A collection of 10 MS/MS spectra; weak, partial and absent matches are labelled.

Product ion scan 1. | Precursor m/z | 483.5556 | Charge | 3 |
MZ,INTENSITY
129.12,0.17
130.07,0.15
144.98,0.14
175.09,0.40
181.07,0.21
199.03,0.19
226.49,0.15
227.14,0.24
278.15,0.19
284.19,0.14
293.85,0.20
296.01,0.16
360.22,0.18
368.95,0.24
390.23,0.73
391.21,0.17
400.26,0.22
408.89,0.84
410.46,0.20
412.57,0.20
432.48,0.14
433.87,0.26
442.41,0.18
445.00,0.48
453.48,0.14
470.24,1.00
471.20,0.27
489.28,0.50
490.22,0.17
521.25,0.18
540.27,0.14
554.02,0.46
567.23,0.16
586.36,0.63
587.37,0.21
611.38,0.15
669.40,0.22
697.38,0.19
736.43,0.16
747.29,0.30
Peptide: EDSRPPT[+79.9663]PVSQR
Reliability: 75%
Not ruled out: EDS[+79.9663]RPPTPVSQR (20%)
Source protein: Zinc finger protein ubi-d4 (Dpf2, Q61103)
Fragment annotation (first sequence): 175.09 is y1+ | 227.14 is b2-H2O+ | 390.23 is y3+ | 391.21 is y3+ isotope | 470.24 is b4-H2O+ | 471.20 is b4-H2O+ isotope | 489.28 is y4+ | 490.22 is y4+ isotope | 521.25 is b9-H2O++ | 554.02 is y10-H3PO4++ | 567.23 is b5-H2O+ | 586.36 is y5+ | 587.37 is y5+ isotope | 611.38 is y11-H3PO4++ | 669.40 is y6-H3PO4+

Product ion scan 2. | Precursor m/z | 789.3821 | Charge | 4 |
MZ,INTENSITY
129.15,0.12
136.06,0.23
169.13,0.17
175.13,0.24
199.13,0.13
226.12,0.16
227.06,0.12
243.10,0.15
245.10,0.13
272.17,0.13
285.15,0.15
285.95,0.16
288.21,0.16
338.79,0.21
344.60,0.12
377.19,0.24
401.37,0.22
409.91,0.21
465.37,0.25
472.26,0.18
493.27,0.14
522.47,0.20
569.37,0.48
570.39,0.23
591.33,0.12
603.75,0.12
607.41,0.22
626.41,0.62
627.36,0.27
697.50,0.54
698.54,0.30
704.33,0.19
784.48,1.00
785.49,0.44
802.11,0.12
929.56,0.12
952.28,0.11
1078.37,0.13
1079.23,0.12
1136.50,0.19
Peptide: unknown

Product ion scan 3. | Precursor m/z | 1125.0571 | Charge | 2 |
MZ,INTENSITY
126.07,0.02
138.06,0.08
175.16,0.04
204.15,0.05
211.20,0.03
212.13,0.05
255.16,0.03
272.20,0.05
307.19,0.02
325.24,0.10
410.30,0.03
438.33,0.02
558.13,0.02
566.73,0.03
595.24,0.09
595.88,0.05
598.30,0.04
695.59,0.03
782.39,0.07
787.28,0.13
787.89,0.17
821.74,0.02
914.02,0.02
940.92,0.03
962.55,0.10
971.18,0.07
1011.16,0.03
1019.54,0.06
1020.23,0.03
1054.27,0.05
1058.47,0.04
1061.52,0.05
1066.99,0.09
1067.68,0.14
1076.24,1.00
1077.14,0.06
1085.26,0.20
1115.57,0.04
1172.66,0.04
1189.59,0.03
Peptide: LPNLAS[+79.9663]PSAEGPPRPSPGTAPR
Reliability: 90%
Not ruled out: LPNLASPS[+79.9663]AEGPPRPSPGTAPR (5%)
Theoretical neutral mass: 2248.1001 Da; Source protein: Target of Myb1 membrane trafficking protein (Tom1, O88746)
Fragment annotation (first sequence): 175.16 is y1+ | 211.20 is b2+ | 255.16 is y2-NH3+ | 272.20 is y2+ | 307.19 is b3-H2O+ | 325.24 is b3+ | 410.30 is a4+ | 438.33 is b4+ | 595.24 is y12++ | 598.30 is y6+ | 695.59 is y14++ | 782.39 is y8+ | 787.89 is y16++ | 914.02 is y19-H3PO4++ | 962.55 is b10-H3PO4+ | 971.18 is y20-H3PO4++ | 1019.54 is b11-H3PO4+ | 1076.24 is p-H3PO4++ | 1115.57 is y11-NH3+ | 1172.66 is y12-NH3+ | 1189.59 is y12+

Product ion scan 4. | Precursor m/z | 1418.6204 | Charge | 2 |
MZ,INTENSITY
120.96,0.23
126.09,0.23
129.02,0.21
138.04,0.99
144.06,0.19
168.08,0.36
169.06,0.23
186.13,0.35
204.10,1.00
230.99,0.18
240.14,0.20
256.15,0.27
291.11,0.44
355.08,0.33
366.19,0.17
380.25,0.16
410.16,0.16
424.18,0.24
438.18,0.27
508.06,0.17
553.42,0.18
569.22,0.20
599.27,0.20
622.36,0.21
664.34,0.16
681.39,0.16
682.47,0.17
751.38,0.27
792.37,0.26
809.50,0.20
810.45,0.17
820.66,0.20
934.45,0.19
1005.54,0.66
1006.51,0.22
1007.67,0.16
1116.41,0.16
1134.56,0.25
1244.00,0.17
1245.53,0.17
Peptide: unknown

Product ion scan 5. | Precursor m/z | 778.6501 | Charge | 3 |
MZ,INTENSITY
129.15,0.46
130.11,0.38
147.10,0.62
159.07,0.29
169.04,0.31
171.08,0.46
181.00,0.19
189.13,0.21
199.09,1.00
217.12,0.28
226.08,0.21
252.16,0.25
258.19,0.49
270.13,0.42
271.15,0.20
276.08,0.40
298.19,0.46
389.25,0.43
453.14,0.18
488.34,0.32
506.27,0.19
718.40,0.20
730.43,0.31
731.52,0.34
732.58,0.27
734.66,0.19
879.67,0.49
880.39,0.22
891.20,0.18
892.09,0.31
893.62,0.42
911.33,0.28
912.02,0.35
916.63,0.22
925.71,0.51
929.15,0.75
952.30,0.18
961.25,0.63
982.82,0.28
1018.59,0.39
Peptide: none found

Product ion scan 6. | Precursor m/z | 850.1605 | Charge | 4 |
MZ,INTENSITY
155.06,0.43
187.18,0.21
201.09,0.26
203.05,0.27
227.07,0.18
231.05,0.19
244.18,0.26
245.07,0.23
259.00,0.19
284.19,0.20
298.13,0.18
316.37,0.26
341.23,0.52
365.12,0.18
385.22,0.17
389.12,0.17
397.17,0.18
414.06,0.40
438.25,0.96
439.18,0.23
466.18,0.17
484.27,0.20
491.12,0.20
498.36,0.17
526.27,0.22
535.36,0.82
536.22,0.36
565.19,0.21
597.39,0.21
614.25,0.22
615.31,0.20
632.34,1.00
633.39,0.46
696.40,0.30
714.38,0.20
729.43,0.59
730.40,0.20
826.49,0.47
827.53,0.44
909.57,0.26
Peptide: none found

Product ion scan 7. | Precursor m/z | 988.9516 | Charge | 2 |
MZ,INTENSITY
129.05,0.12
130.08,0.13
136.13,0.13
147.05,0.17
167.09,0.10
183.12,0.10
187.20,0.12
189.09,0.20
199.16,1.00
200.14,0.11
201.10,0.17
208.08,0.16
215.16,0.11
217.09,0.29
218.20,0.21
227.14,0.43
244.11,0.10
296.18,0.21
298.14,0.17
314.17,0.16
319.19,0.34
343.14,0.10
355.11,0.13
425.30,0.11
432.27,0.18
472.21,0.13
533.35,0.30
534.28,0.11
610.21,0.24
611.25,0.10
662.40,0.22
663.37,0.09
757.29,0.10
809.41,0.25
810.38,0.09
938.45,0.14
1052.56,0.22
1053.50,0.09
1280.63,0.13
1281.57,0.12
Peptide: LISESS[+79.9663]PMNEFETLTAK
Reliability: 60%
Not ruled out: LISES[+79.9663]SPMNEFETLTAK (30%); LIS[+79.9663]ESSPMNEFETLTAK (10%)
Source protein: Kinesin-like protein KIF21A (Kif21a, Q9QXL2)
Fragment annotation (first sequence): 129.05 is y1-H2O+ | 130.08 is y1-NH3+ | 147.05 is y1+ | 199.16 is a2+ | 201.10 is y2-NH3+ | 227.14 is b2+ | 296.18 is b3-H2O+ | 314.17 is b3+ | 319.19 is y3+ | 425.30 is b4-H2O+ | 432.27 is y4+ | 533.35 is y5+ | 534.28 is y5+ isotope | 662.40 is y6+ | 663.37 is y6+ isotope | 809.41 is y7+ | 810.38 is y7+ isotope | 938.45 is y8+ | 1052.56 is y9+ | 1053.50 is y9+ isotope | 1280.63 is y11+ | 1281.57 is y11+ isotope

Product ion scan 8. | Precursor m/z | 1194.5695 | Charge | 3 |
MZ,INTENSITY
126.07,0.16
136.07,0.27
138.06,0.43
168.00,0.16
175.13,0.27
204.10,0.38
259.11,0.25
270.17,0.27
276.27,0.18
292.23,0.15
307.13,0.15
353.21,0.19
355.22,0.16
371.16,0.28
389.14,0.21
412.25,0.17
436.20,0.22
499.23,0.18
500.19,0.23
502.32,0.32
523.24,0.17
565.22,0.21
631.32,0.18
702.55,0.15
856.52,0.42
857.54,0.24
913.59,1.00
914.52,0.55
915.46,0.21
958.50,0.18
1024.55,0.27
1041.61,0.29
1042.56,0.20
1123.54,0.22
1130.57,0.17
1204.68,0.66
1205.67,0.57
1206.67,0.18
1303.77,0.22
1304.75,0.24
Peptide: no reliable match

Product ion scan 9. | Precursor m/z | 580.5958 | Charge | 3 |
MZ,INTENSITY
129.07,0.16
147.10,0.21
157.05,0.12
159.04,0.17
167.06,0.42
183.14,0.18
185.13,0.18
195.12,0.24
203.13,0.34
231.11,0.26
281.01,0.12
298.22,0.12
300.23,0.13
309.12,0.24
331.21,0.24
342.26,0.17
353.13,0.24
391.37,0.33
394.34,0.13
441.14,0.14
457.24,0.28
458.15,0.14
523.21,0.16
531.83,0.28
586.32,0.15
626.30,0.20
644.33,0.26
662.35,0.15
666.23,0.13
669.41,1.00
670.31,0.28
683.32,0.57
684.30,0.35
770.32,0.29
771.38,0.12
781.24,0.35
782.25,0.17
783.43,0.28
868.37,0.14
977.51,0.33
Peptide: TESVTSGPLSPEGS[+79.9663]PSK
Reliability: 95%
Not ruled out: none
Theoretical neutral mass: 1738.7662 Da; Source protein: Beta-adducin (Add2, Q9QYB8)
Fragment annotation: 129.07 is y1-H2O+ | 147.10 is y1+ | 203.13 is a2+ | 231.11 is b2+ | 331.21 is y3+ | 342.26 is y7-H3PO4++ | 391.37 is y7++ | 457.24 is y5-H3PO4+ | 586.32 is y6-H3PO4+ | 644.33 is b7-H2O+ | 662.35 is b7+ or y13++ | 666.23 is y6-H2O+ | 683.32 is y7-H3PO4+ | 684.30 is y6+ | 781.24 is y7+ | 782.25 is y7+ isotope | 868.37 is y8+

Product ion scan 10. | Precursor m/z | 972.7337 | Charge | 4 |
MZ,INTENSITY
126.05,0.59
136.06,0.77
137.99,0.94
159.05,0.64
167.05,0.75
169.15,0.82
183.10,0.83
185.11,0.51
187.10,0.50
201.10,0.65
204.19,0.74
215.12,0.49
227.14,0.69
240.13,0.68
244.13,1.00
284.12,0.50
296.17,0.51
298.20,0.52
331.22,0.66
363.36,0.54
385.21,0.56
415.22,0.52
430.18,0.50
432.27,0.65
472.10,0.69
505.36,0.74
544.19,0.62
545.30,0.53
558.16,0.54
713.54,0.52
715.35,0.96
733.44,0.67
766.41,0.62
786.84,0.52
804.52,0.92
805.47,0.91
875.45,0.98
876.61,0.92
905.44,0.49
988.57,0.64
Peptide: unassigned

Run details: The sample was taken from Mus musculus. Spectra from Orbitrap Fusion Lumos. MS2 resolution: low (0.5 m/z tolerance).